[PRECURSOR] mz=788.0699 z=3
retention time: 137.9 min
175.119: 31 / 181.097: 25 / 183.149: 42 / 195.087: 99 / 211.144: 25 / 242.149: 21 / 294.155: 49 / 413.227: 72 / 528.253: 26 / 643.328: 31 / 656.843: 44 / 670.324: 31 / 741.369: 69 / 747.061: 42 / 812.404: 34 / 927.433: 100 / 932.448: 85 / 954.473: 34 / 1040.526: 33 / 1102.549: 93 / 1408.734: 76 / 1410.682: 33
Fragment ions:
927.433  y(9)
195.087  b(2)
1408.734  y(14)
413.227  y(3)
741.369  y(7)
294.155  b(3)
954.473  b(9)
812.404  y(8)
1040.526  y(10)
175.119  y(1)
670.324  y(6)
528.253  y(4)
Top candidate: GHVVNSVNFPTAVLDAAAADHTR 0.99
Precursor mass error: +2.2 ppm; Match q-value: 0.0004; Residues whose order the peaks leave open: G1-H2, V4-F9, P10-V13, H21-T22

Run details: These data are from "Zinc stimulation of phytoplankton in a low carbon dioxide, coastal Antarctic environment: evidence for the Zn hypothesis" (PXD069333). Shipboard incubation experiments with natural coastal Antarctic phytoplankton communities tested whether zinc, iron and vitamin B12 limit growth. Seawater was amended with iron, zinc, B12, combinations, or the iron chelator desferrioxamine B, and the biomass was analysed by metaproteomics to detect zinc and iron stress proteins. Conditions of this sample: organism: marine phytoplankton community (marine metagenome); material: seawater particulate biomass on GFF filter; setting: coastal Antarctic surface ocean, shipboard incubation; treatment: iron. Digestion was done with trypsin. MS/MS acquired on Orbitrap Fusion.